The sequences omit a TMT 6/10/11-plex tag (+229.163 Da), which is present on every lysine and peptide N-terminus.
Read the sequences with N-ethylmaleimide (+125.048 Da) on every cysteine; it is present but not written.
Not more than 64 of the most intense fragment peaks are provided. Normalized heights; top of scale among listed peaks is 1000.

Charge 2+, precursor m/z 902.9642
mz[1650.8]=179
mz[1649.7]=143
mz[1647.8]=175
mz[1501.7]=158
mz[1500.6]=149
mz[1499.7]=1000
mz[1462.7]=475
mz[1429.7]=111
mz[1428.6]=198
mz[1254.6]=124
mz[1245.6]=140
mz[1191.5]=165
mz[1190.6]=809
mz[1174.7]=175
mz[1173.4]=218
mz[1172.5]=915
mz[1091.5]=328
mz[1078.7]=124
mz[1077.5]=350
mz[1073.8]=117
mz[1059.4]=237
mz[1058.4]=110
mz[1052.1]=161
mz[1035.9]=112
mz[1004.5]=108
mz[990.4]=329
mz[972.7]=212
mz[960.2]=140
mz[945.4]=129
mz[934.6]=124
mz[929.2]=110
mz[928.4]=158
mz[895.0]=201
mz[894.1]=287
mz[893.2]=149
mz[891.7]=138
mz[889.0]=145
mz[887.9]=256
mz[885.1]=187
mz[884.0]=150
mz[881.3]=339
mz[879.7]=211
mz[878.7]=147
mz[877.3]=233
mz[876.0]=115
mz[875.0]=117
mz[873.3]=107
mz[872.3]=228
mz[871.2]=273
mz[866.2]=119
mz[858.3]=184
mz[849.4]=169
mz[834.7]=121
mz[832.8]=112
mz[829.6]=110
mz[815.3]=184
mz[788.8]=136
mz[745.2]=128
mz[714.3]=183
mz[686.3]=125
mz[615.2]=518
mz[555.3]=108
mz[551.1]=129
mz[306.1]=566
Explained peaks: 306.1: y2 +MR, 615.2: y5 +PPD, 815.3: y7 +SL, 928.4: y8 +L, 1091.5: y9 +Y, 1254.6: y10 +Y, 1428.6: y12 +SS, 551.1: b3 +FSS, 714.3: b4 +Y, 877.3: b5 +Y, 990.4: b6 +L, 1077.5: b7 +S, 1190.6: b8 +L, 1499.7: b11 +PPD, 1059.4: b7-H2O, 1172.5: b8-H2O, 686.3: a4, 849.4: a5, 894.1: precursor-H2O++, 929.2: y8 isotope, 1173.4: b8-H2O isotope, 1191.5: b8 isotope, 1429.7: y12 isotope, 1500.6: b11 isotope
Proposed peptide: FSSYYLSLPPDMR
Conf.: 0.99
Lower-ranked matches: none in contention
Formula: C81[13C]4H126N17[15N]O23S
Monoisotopic mass: 1803.9068 Da
Share of listed intensity explained: 54%
Cleavages seen: 8 of 12
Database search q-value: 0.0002
Protein's organism: Mus musculus

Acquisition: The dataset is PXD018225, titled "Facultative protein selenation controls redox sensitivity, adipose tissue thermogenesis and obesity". Derived from Mus musculus. For digestion, trypsin was used. Instrument: LTQ Orbitrap Velos, CID. The fragment scans are low resolution (about ±0.5 m/z).